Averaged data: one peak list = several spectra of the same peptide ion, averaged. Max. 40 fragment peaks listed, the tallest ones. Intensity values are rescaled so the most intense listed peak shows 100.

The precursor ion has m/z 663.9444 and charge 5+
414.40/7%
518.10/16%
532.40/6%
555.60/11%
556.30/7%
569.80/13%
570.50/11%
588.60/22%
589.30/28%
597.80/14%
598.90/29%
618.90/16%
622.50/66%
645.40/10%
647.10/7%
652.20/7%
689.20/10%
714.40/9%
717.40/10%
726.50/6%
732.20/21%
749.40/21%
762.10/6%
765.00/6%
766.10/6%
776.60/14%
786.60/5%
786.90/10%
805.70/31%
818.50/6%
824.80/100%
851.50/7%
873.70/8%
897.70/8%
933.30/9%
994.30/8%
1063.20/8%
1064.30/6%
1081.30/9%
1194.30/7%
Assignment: LFALAESLGGYESLAELPAIMTHASVPEKDR
Reliability: fairly high
Monoisotopic mass: 3314.6857 Da | Intensity explained: 55% | Backbone bonds with an ion: 9 of 30
Fragment annotation: 570.50 y10(2+); 776.60 y14(2+); 897.70 y16(2+); 598.90 y16(3+); 933.30 y17(2+); 622.50 y17(3+); 689.20 y19(3+); 786.60 y21(3+); 805.70 y22(3+); 824.80 y23(3+); 645.40 b6; 762.10 b15(2+); 714.40 b7-H2O; 732.20 b7 or y20(3+)

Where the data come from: The origin of the sample is Rattus norvegicus. Fragmentation by CID. Fragments were measured at unit resolution, so match them within 0.5 m/z.